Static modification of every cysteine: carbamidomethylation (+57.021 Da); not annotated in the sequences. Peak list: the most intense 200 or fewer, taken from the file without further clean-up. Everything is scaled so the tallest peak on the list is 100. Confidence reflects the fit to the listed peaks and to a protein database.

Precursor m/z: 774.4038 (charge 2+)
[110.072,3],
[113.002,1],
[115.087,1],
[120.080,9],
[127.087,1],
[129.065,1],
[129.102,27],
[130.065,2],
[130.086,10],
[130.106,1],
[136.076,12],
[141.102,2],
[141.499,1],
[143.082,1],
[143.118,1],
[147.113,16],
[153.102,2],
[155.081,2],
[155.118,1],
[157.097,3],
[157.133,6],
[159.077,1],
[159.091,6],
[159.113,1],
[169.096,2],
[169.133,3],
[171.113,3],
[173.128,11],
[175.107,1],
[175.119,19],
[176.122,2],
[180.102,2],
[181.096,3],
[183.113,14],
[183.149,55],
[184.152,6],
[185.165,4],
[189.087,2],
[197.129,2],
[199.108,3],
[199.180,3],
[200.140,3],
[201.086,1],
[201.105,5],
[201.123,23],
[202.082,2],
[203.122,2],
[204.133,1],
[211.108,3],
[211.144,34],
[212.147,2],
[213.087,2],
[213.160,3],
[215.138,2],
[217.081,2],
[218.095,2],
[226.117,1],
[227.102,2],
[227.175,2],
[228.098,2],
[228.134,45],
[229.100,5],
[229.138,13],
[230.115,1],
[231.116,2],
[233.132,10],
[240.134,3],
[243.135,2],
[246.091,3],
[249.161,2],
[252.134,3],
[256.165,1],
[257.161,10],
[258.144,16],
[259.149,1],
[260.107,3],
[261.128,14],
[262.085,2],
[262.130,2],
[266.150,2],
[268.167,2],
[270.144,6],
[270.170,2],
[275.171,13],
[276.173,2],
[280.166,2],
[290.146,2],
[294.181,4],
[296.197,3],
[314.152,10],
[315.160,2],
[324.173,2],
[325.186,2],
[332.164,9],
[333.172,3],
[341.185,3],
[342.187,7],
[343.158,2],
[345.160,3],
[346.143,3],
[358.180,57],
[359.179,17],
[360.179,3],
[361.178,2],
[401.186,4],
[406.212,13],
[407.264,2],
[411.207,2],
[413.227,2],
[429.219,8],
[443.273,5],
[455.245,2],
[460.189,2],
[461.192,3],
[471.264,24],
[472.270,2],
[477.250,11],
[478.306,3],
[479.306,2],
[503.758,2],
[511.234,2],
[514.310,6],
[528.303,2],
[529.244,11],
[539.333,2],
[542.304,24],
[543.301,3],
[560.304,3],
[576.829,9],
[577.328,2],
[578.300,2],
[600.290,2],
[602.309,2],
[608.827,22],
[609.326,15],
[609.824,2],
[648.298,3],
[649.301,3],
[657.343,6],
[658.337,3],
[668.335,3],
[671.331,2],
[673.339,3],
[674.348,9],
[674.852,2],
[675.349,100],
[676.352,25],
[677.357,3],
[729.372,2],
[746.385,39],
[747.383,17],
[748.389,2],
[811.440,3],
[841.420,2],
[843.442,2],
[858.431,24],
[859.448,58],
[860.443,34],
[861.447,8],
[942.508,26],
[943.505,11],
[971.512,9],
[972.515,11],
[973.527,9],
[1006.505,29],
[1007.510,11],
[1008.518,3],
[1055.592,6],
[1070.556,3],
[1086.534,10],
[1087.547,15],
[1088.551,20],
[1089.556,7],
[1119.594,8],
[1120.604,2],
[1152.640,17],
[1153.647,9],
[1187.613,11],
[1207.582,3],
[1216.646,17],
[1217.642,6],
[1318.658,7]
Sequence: ISMPIM(ox)LAPTAMQK
Probability: 50%
Could also be: ISMPIM(ox)IAPTAMQK (50%)
These differ only by I and L, which have the same mass.
Observed mass: 1546.793 Da
Ions assigned, taking the likeliest candidate:
y1	147.113
y2	275.171
y3	406.212
y4	477.250
y5	578.300
y6	675.349
y7	746.385
y9	1006.505
y9++	503.758
y10	1119.594
y10++	560.304
y11	1216.646
y11++	608.827
y12++	674.348
b2	201.123
b3	332.164
b4	429.219
b5	542.304
y1-H2O	129.102
y1-NH3	130.086
y2-H2O	257.161
y2-NH3	258.144
y6-H2O	657.343
y7-NH3	729.372
y9-CH4SO	942.508
y10-CH4SO	1055.592
y10-CH4SO++	528.303
y11-CH4SO	1152.640
y11-CH4SO++	576.829
b2-H2O	183.113
b3-H2O	314.152
b4-H2O	411.207
b6-H2O	671.331
a2	173.128
a5	514.310
int APT-H2O	252.134
int APT	270.144
int APTA	341.185
int MPI	342.187
int PIM(ox)	358.180
int PTAM	401.186
int PIM(ox)L	471.264
int PTAMQ	529.244
y1-H2O isotope	130.106
y2-NH3 isotope	259.149
y2 isotope	276.173
int PIM(ox)L isotope	472.270
y11-CH4SO++ isotope	577.328
y11++ isotope	609.326
y11++ 2nd isotope	609.824
y12++ isotope	674.852
y6 isotope	676.352
y6 2nd isotope	677.357
y7 isotope	747.383
y7 2nd isotope	748.389
y9-CH4SO isotope	943.505
y9 isotope	1007.510
y9 2nd isotope	1008.518
y10 isotope	1120.604
y11-CH4SO isotope	1153.647
y11 isotope	1217.642

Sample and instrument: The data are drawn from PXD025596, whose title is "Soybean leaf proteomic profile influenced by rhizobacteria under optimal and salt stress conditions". The origin of the sample is Glycine max. Conditions of this sample: material: leaf; setting: growth chamber, vermiculite; time: 28 days after planting. Enzymatic digestion was performed using trypsin. Tandem mass spectra were obtained on Q Exactive HF.